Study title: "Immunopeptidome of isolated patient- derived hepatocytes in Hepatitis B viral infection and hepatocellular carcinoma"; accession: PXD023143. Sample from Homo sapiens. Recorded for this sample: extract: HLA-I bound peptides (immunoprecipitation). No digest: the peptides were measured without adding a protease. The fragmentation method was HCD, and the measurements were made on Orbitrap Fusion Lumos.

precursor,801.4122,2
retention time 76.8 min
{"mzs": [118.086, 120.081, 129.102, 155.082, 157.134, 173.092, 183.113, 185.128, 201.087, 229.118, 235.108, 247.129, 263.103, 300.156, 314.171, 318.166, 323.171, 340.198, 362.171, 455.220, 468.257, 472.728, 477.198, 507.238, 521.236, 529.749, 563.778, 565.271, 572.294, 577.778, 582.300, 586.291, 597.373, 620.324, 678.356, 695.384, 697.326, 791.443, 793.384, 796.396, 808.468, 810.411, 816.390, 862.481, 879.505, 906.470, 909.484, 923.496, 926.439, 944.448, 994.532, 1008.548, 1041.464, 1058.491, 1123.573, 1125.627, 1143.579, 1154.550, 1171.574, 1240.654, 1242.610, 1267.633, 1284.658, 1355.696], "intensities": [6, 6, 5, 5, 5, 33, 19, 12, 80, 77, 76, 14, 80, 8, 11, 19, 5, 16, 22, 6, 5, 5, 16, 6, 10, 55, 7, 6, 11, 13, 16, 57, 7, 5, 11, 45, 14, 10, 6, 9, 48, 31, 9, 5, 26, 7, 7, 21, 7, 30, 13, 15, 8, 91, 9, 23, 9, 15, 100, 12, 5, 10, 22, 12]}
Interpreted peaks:
118.086  y1
247.129  y2
318.166  y3
1125.627  y10
1240.654  y11
263.103  b2
362.171  b3
477.198  b4
816.390  b7
944.448  b8
472.728  b8(2+)
1058.491  b9
529.749  b9(2+)
1171.574  b10
586.291  b10(2+)
1284.658  b11
1355.696  b12
678.356  b12(2+)
229.118  y2-H2O
300.156  y3-H2O
926.439  b8-H2O
1041.464  b9-NH3
521.236  b9-NH3(2+)
1154.550  b10-NH3
577.778  b10-NH3(2+)
1267.633  b11-NH3
235.108  a2
1143.579  a10
157.134  int IA-CO
173.092  int AE-CO
185.128  int IA
201.087  int AE
314.171  int IAE
340.198  int PNK
468.257  int PNKQ
582.300  int PNKQN
695.384  int PNKQNL
120.081  F immonium
ID: DFVDPNKQNLIAEV (prob. 0.99)
Mods: none | Mass error: +0.1 ppm | Bond coverage: 10 of 13 | Taxon: Homo sapiens